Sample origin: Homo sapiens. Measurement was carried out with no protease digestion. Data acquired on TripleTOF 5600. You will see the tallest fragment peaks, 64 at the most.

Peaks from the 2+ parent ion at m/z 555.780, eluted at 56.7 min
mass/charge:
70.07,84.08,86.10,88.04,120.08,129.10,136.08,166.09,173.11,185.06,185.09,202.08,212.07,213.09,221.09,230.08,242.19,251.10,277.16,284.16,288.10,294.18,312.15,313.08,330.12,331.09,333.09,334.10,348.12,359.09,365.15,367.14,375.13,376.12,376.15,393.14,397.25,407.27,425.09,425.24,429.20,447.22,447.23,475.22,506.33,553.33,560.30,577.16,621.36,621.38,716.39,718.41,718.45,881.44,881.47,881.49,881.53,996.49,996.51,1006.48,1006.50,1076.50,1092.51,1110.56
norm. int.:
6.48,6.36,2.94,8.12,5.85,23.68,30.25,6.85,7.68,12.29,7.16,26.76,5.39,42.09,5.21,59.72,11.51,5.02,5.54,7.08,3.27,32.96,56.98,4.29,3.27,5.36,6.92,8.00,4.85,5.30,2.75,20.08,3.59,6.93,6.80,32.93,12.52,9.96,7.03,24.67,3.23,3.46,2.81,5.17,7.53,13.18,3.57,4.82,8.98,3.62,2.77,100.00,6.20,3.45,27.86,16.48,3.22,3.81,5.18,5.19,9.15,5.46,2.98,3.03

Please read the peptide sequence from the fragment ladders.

The precursor at m/z 555.780 with charge 2+ has a neutral mass of 1109.545 Da.

Beginning at water plus a proton (19.018), read the y ions from the C-terminus:
y1 166.09: +147.07 = F
y2 294.18: +128.09 = K
y3 407.27: +113.09 = L/I
y4 506.33: +99.06 = V
y5 621.36: +115.03 = D
y6 718.41: +97.05 = P
y7 881.47: +163.06 = Y
y8 996.51: +115.04 = D
From the last y ion to the whole peptide (MH+): 114.04 = N

b series | from N-terminus | start H+ (1.007):
b2 230.08: +229.07 = a mass that would fit D + N
b3 393.14: +163.06 = Y

The peptide that matches is NDYPDVLKF, with a calculated mass of 1109.539 Da. These steps cannot tell L from I.

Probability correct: 0.99
Labelled peaks:
mz,ion
718.41,y(6)
230.08,b(2)
312.15,internal PDV
213.09,internal PD
294.18,y(2)
393.14,b(3)
136.08,immonium Y
881.47,y(7)
202.08,a(2)
425.24,internal PDVL
553.33,internal PDVLK
242.19,internal LK
407.27,y(3)
621.36,y(5)
506.33,y(4)
185.09,internal PD-CO
376.12,b(3)-NH3
166.09,y(1)
376.15,internal DYP
120.08,immonium F
277.16,y(2)-NH3
212.07,b(2)-H2O
996.51,y(8)
475.22,internal YPDV
375.13,b(3)-H2O
1110.56,parent
365.15,a(3)